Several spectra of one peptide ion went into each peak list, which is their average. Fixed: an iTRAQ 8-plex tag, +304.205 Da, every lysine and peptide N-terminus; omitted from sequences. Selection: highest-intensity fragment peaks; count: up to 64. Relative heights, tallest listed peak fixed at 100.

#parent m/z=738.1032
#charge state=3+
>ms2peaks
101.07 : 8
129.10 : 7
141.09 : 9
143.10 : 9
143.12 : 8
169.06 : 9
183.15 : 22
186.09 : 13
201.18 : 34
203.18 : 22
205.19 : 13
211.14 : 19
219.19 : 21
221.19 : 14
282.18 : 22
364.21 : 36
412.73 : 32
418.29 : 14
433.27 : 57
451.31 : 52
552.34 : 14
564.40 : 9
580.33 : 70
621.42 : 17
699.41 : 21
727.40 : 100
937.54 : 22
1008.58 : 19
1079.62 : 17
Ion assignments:
451.31	y1
564.40	y2
621.42	y3
433.27	b1
580.33	b2
727.40	b3
937.54	b5
1008.58	b6
1079.62	b7
552.34	a2
699.41	a3
183.15	int. PL-CO
186.09	int. GQ
211.14	int. PL
282.18	int. PLA
101.07	Imm-Q
Peptide candidates:
1) QFFPLAAVVGQEGIK, probability 99%
Molecular formula: C90[13C]14H166N24[15N]2O26
Calculated monoisotopic mass: 2211.2877 Da
Intensity explained: 68%
Protein: Magnesium-chelatase subunit ChlD, chloroplastic (CHLD, Q9SJE1)
Position in protein: 81-95
Species: Arabidopsis thaliana
Residues the ladder does not order: P4-L5, V8-E12

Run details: Sampled organism(s): Arabidopsis thaliana. How were the ions fragmented? By HCD.